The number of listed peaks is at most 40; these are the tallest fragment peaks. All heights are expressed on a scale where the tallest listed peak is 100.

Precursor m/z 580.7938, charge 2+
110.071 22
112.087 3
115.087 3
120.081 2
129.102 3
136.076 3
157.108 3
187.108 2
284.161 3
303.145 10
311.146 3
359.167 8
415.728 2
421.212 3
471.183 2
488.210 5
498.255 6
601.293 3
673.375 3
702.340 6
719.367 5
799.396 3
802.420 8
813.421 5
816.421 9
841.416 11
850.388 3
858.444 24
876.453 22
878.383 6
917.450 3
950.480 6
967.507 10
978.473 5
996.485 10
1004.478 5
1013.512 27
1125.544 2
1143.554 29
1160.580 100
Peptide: RSDELTRHF
Estimated confidence: firm
Modified residues: none
Molecular formula: C49H77N17O16
Error: -0.3 ppm
Explained intensity: 59%
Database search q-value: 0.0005
Precursor neutral mass: 1159.573 Da
Fragment assignments: 110.071 imm. H, 112.087 imm. R-NH3, 120.081 imm. F, 303.145 y(2), 359.167 b(3), 421.212 b(7)-NH3++, 471.183 b(4)-NH3, 488.210 b(4), 498.255 b(8)++, 601.293 b(5), 673.375 y(5), 702.340 b(6), 802.420 y(6), 841.416 b(7)-NH3, 858.444 b(7), 917.450 y(7), 978.473 b(8)-NH3, 1004.478 y(8), 1160.580 precursor

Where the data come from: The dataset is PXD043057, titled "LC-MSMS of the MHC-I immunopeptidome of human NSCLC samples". Sample species: Homo sapiens. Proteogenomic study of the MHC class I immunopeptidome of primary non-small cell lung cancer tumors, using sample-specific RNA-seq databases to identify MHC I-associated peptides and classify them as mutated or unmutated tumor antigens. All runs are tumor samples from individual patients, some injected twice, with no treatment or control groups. Recorded for this sample: material: lung tumor tissue; clinical group: non-small cell lung carcinoma; extract: MHC class I immunoprecipitation (W6/32), eluted peptides. The peptides were measured without protease digestion. What were the spectra measured on? orbitrap.